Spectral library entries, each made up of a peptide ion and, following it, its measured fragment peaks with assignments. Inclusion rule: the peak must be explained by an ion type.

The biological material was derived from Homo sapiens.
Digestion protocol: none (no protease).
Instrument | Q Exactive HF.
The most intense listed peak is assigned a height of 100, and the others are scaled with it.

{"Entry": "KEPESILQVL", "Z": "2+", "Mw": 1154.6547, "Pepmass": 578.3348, "peakList": [[101.071, 4, "imm(Q)"], [132.102, 10, "y1"], [173.129, 2, "internal SI-CO"], [201.124, 2, "internal SI"], [227.176, 2, "internal IL"], [231.171, 16, "y2"], [240.135, 5, "b2-H2O"], [242.151, 9, "internal LQ"], [258.146, 2, "b2"], [341.220, 4, "y3-H2O"], [342.683, 2, "b6^2"], [359.230, 2, "y3"], [427.220, 3, "internal PESI"], [484.242, 3, "b4"], [540.305, 4, "internal PESIL"], [571.274, 5, "b5"], [666.349, 4, "b6-H2O"], [668.364, 5, "internal PESILQ"], [684.359, 43, "b6"], [769.449, 2, "a7"], [779.429, 3, "b7-H2O"], [797.443, 48, "b7"], [897.507, 5, "a8"], [907.492, 5, "b8-H2O"], [908.480, 7, "b8-NH3"], [925.502, 100, "b8"], [1007.546, 3, "b9-NH3"], [1024.571, 22, "b9"]]}
Match confidence: 0.99

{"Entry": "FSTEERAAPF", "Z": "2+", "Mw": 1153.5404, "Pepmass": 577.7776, "peakList": [[120.081, 34, "imm(F)"], [207.114, 17, "a2"], [217.098, 3, "b2-H2O"], [235.108, 10, "b2"], [263.140, 74, "y2"], [318.146, 4, "b3-H2O"], [334.177, 3, "y3"], [561.316, 4, "y5"], [690.360, 19, "y6"], [750.344, 3, "b6"], [793.386, 3, "a7"], [801.391, 3, "y7-H2O"], [819.403, 24, "y7"], [821.383, 9, "b7"], [864.425, 32, "a8"], [874.407, 5, "b8-H2O"], [892.420, 100, "b8"], [920.451, 80, "y8"], [971.462, 19, "b9-H2O"], [989.475, 3, "b9"], [1007.483, 53, "y9"]]}
Match confidence: 0.99